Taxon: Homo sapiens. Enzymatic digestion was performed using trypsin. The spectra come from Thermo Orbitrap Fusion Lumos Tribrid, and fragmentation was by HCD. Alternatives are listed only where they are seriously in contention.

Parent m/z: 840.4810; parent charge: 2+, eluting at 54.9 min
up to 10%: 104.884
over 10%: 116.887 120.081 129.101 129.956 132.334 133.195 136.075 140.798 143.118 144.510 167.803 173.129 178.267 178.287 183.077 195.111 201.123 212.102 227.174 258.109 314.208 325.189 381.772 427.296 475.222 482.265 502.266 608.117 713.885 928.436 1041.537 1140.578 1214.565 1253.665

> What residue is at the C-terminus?
Arginine, written R.

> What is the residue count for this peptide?
The peptide has 15 residues.

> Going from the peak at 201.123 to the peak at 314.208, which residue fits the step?
Gap of 113.085 observed, consistent with residue mass 113.084 for leucine or isoleucine (L/I).

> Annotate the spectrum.
173.129 a2 | 201.123 b2 | 314.208 b3 | 427.296 b4 | 502.266 y4 | 928.436 y8 | 1041.537 y9 | 1140.578 y10 | 1253.665 y11

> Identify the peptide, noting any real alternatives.
TVLIIVIPVDDETPR, 99%